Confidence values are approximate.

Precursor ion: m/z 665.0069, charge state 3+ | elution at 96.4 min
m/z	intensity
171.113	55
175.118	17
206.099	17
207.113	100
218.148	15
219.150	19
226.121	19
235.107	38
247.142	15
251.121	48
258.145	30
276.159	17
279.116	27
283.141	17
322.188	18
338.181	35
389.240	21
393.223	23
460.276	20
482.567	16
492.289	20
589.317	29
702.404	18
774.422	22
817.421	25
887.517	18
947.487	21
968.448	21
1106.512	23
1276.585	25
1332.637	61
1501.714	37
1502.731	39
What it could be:
  VAAIHPQGLC[Carbamidomethyl]EDLEALEK, secure, 99%
Formula: C86H141N23O29S; Theoretical neutral mass: 1991.9986 Da; Mass error: +0.1 ppm; Matched intensity: 47%; Cleavages seen: 12 of 17; Protein match: KAP P-loop (Rmet_1472, Q1LNC1); Precursor neutral mass: 1991.999 Da; Peptide ends: one end was not made by the enzyme
Identified fragments: 276.16 y2 +EK; 389.24 y3 +L; 460.28 y4 +A; 589.32 y5 +E; 702.40 y6 +L; 817.42 y7 +D; 1106.51 y9 +C[Carbamidomethyl]E; 1276.59 y11 +GL; 1501.71 y13 +PQ; 947.49 y17^2+; 171.11 b2 +VA; 492.29 b5 +AIH; 774.42 b8 +PQG; 887.52 b9 +L; 258.15 y2-18; 283.14 internal-PQG; 322.19 internal-AIH; 393.22 internal-AAIH

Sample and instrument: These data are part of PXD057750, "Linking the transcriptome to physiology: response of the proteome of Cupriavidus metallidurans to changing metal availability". Species of origin: Cupriavidus metallidurans CH34. Sample details: medium: Tris-buffered mineral salt medium with sodium gluconate. The digestion used trypsin. Tandem mass spectra were obtained on Orbitrap Exploris 480 by means of HCD fragmentation.